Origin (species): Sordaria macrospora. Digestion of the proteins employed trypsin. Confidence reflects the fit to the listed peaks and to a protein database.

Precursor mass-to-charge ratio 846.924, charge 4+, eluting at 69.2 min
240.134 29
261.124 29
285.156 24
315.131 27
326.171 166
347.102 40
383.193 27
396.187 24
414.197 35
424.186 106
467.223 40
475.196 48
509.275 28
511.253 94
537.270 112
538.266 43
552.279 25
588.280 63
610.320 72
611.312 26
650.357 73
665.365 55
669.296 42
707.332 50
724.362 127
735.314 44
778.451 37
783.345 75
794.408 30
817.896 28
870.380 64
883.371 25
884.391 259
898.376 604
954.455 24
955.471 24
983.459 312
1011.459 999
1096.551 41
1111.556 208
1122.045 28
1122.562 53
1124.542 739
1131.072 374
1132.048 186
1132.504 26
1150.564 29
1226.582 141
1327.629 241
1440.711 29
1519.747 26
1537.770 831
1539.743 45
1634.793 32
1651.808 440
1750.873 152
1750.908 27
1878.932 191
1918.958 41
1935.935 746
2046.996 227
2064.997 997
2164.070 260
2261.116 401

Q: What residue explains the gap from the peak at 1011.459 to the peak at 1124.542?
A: Here the gap is 113.083, a match for leucine or isoleucine (L/I) with its residue mass of 113.084.

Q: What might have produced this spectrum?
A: GC(cam)EKPYYIIPVEGGAVNPLTDKVTNMAYER
Confidence in the match: secure
Competing matches: none

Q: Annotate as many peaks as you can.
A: [(467.223, "y3"), (538.266, "y4"), (669.296, "y5"), (783.345, "y6"), (884.391, "y7"), (983.459, "y8"), (1111.556, "y9"), (1226.582, "y10"), (1327.629, "y11"), (1440.711, "y12"), (1537.770, "y13"), (1651.808, "y14"), (1750.873, "y15"), (1878.932, "y17"), (2064.997, "y19"), (2164.070, "y20"), (2261.116, "y21"), (1131.072, "y21^2"), (347.102, "b3"), (475.196, "b4"), (735.314, "b6"), (898.376, "b7"), (1011.459, "b8"), (1124.542, "b9"), (1634.793, "b15"), (817.896, "b15^2"), (261.124, "y4-17^2"), (1519.747, "y13-18"), (2046.996, "y19-18"), (870.380, "a7"), (1096.551, "a9"), (285.156, "AVN internal"), (315.131, "EGGA internal"), (326.171, "PVE internal"), (383.193, "PVEG internal"), (424.186, "PYY internal"), (511.253, "PVEGGA internal"), (537.270, "PYYI internal"), (552.279, "KPYY internal"), (650.357, "PYYII internal")]

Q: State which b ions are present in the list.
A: b3, b4, b6, b7, b8, b9 and b15.